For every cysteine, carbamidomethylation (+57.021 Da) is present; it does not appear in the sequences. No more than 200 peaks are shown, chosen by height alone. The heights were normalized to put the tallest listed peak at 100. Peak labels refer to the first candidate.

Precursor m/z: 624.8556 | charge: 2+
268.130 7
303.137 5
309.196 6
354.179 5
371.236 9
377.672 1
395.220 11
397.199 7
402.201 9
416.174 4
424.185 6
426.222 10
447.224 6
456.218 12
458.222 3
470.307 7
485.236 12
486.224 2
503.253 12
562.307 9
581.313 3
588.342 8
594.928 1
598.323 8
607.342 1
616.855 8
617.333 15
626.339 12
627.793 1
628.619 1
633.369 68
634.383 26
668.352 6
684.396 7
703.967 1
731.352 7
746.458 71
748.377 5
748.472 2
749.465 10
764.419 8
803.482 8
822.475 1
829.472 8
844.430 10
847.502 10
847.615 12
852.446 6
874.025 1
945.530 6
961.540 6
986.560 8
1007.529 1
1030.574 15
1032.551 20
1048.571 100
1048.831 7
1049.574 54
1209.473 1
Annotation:
| m/z | ion |
|---|---|
| 371.236 | y3 |
| 402.201 | b4 |
| 470.307 | y4 |
| 485.236 | b5-H2O |
| 486.224 | b5-NH3 |
| 503.253 | b5 |
| 598.323 | b6-H2O |
| 633.369 | y5 |
| 746.458 | y6 |
| 847.502 | y7 |
| 961.540 | y8 |
| 1030.574 | y9-H2O |
| 1048.571 | y9 |
| 1049.574 | y9 M+1 |
Peptide call: SISNTIYVVPR
Reliability: almost certain, 99%
Formula: C56H93N15O17; Monoisotopic mass: 1247.6874 Da; Precursor error: +7.4 ppm; Matched intensity: 56%; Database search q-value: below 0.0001; Precursor neutral mass: 1247.697 Da; Stretches of unproven order: S1-I2, V9-R11

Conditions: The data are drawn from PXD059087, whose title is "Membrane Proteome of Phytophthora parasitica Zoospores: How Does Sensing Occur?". In terms of species, the sample is from Phytophthora nicotianae. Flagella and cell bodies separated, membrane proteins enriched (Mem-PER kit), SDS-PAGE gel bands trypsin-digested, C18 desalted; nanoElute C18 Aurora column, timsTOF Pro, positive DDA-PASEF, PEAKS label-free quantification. The sample: material: zoospore flagella membrane fraction; time: zoospore stage; medium: V8 liquid medium, then 2% water agar for 7 days, zoospores released in water; extract: membrane-enriched (Mem-PER), SDS-PAGE gel band in-gel tryptic digest. The digesting enzyme was trypsin. Source instrument: timsTOF Pro.